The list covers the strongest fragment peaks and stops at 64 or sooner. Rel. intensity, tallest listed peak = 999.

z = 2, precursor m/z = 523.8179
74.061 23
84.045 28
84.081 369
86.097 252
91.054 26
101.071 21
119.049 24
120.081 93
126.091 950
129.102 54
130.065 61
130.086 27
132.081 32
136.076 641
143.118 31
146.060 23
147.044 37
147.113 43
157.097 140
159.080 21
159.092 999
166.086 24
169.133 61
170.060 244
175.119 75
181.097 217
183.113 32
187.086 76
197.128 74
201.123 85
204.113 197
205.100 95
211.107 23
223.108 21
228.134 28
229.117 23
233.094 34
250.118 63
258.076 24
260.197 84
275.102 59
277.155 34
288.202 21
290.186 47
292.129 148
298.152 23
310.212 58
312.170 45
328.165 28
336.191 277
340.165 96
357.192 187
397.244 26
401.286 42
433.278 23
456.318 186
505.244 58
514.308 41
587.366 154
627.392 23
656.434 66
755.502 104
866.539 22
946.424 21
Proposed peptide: YQVSLPVLK
Match confidence: 99%
Other candidates: -
Monoisotopic mass: 1045.6172 Da | Precursor error: +3.9 ppm | Matched intensity: 31% | Bonds covered: 5 of 8 | Source protein: Tiggrin (Tig, Q9VMD9) | Organism: Drosophila melanogaster
Assignments: 84.05: imm(Q-NH3); 84.08: imm(K-NH3); 86.10: imm(L/I); 101.07: imm(Q); 129.10: y1-H2O; 130.09: y1-NH3; 136.08: imm(Y); 147.11: y1; 260.20: y2; 275.10: b2-NH3; 292.13: b2; 310.21: internal LPV; 397.24: internal VSLP; 433.28: y8-H2O++; 456.32: y4; 656.43: y6; 755.50: y7; 866.54: y8-NH3

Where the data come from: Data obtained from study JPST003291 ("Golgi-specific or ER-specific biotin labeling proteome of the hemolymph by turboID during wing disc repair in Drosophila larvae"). Organism of origin: Drosophila melanogaster. The study asks which fat body-derived humoral proteins, secreted through the Golgi, support wing imaginal disc repair in Drosophila larvae. Golgi-targeted (Mgat2-V5-TurboID), ER-targeted (BirA*G3-ER) or cytosolic (V5-TurboID) biotin ligases were expressed in the fat body. Biotinylated hemolymph proteins were profiled at 0 h and 6 h after genetic wing disc ablation, or without ablation, in three biological replicates. Larval hemolymph was collected; biotinylated proteins were captured on NeutrAvidin beads, trypsin-digested and desalted on SDB tips. Peptides ran on EASY-nLC 1200 with a C18 nano column and Q Exactive in data-dependent mode, with label-free quantification. The digestion used trypsin. Acquisition: HCD on Q Exactive.